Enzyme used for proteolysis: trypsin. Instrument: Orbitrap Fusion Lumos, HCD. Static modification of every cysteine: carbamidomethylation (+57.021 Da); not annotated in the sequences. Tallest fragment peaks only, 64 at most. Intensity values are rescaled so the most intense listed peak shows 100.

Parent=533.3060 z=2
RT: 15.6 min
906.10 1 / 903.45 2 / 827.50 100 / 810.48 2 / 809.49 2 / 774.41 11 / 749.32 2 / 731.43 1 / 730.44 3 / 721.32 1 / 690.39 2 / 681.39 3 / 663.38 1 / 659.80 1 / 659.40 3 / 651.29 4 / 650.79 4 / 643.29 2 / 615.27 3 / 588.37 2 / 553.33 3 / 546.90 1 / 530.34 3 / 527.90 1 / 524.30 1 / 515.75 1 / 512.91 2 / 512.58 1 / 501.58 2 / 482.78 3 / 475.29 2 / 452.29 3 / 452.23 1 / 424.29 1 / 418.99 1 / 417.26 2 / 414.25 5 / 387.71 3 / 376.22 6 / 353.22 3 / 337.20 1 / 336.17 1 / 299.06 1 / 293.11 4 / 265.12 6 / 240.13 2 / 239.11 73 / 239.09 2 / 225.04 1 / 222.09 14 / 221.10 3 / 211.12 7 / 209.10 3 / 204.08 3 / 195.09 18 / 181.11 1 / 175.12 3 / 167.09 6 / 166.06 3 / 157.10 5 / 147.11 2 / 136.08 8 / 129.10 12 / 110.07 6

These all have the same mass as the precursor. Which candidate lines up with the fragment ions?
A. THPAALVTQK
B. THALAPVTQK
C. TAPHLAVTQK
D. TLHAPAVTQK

The answer is A, THPAALVTQK.

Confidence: firm
Assigned peaks: immonium H (110.07), y1-H2O (129.10), y1 (147.11), a2 (211.12), b2-H2O (221.10), b2 (239.11), int PAA (240.13), b3 (336.17), int PAAL (353.22), y3 (376.22), y8++ (414.25), int PAALV (452.29), y4 (475.29), y9++ (482.78), precursor-H2O++ (524.30), int PAALVT (553.33), y5 (588.37), y6 (659.40), b7 (690.39), y7 (730.44), y8-H2O (809.49), y8-NH3 (810.48), y8 (827.50)